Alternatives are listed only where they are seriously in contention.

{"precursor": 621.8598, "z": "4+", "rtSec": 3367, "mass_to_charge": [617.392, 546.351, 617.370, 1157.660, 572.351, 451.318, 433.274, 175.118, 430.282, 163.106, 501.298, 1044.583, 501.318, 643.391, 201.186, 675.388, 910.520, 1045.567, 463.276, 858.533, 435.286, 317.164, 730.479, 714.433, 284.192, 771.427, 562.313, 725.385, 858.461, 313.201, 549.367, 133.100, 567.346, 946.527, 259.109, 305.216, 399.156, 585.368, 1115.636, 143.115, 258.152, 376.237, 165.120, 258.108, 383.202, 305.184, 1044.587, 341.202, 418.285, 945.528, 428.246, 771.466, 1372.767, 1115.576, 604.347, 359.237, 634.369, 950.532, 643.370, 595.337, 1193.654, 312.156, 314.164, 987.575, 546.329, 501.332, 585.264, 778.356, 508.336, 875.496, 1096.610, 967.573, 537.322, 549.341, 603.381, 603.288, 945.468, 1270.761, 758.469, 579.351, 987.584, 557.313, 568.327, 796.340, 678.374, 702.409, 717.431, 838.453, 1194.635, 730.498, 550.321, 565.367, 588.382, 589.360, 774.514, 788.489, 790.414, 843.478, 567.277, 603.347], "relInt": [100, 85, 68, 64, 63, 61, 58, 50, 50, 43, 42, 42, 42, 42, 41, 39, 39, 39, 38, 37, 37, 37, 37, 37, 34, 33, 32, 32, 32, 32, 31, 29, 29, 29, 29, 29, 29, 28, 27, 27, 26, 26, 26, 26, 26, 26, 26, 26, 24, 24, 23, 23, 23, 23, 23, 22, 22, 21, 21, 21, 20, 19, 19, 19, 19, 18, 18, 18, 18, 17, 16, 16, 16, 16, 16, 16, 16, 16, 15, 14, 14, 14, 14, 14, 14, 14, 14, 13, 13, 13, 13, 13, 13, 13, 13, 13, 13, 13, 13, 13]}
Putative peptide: [iTRAQ8plex]-QLALQEGLLVGISSGAAAAAAIR
Match probability: 0.99
Lower-ranked matches: none
PTMs: an iTRAQ 8-plex tag on the N-terminus
Calculated monoisotopic mass: 2483.4378 Da
Precursor mass error: -11.1 ppm
Cleavages seen: 18 of 22
Precursor neutral mass: 2483.410 Da
Assignments: y1 at 175.118, y3 at 359.237, y4 at 430.282, b1 at 433.274, y5 at 501.318, b2 at 546.351, y6 at 572.351, precursor-H2O 4+ at 617.370, b3 at 617.392, y7 at 643.391, y8 at 714.433, b4 at 730.479, b5 at 858.533, y11 at 945.528, b6 at 987.575, b7 at 1044.587, y13 at 1115.636, b8 at 1157.660, b9 at 1270.761

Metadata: The sample under study is from Arachis hypogaea. Sample details: run type: fraction series; material: shell; extract: high-pH reversed-phase peptide fraction; itraq channels: mixed treatment conditions. The proteins were cleaved with trypsin. Run on TripleTOF 5600.